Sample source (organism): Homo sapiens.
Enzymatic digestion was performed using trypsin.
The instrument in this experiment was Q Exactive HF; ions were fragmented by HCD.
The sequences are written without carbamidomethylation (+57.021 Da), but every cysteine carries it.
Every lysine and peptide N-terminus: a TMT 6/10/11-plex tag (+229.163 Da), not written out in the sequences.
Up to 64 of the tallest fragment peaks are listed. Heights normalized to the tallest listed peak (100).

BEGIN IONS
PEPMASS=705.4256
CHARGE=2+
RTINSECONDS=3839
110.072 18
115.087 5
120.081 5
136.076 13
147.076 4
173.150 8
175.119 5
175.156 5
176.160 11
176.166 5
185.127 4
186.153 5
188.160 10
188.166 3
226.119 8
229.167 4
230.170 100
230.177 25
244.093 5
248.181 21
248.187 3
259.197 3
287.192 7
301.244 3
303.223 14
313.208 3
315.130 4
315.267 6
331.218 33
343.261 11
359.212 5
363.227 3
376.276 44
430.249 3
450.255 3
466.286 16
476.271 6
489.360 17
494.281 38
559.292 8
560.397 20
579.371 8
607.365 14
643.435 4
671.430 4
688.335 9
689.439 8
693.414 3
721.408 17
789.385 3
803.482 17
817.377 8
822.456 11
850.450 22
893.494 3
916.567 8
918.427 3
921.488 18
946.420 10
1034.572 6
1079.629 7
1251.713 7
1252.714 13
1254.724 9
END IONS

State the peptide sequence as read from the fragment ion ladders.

Neutral precursor mass: 1408.837 Da, from m/z 705.4256 at charge 2+.

The y ladder begins at 19.018 (water plus a proton) and is read from the C-terminus:
y1 376.276: +357.258 = K(+229.16)
y2 489.360: +113.084 = L/I
y3 560.397: +71.037 = A
y4 689.439: +129.042 = E
y5 803.482: +114.043 = N
y6 916.567: +113.085 = L/I
y7 1079.629: +163.062 = Y
MH+ minus the last y ion: 330.21 = T with the terminal +229.16

The b-ion series, read from the N-terminus, with a start of 1.007 (one proton):
b1 331.218: +330.211 = T with the terminal +229.16
b2 494.281: +163.063 = Y
b3 607.365: +113.084 = L/I
b4 721.408: +114.043 = N
b5 850.450: +129.042 = E
b6 921.488: +71.038 = A
b7 1034.572: +113.084 = L/I
Step from the last b ion to MH+ less water: 357.26 = K(+229.16)

With a calculated mass of 1408.833 Da, TYINEALK is the matched peptide. The ladders do not distinguish L from I.

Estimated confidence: 0.99
Marked peaks: 136.076 is Y immonium | 185.127 is internal-AL | 230.170 is intact tag | 244.093 is internal-NE | 303.223 is a(1)+ | 315.130 is internal-NEA | 331.218 is b(1)+ | 376.276 is y(1)+ | 466.286 is a(2)+ | 476.271 is b(2)-H2O+ | 489.360 is y(2)+ | 494.281 is b(2)+ | 560.397 is y(3)+ | 579.371 is a(3)+ | 607.365 is b(3)+ | 671.430 is y(4)-H2O+ | 689.439 is y(4)+ | 693.414 is a(4)+ | 721.408 is b(4)+ | 803.482 is y(5)+ | 822.456 is a(5)+ | 850.450 is b(5)+ | 893.494 is a(6)+ | 916.567 is y(6)+ | 921.488 is b(6)+ | 1034.572 is b(7)+ | 1079.629 is y(7)+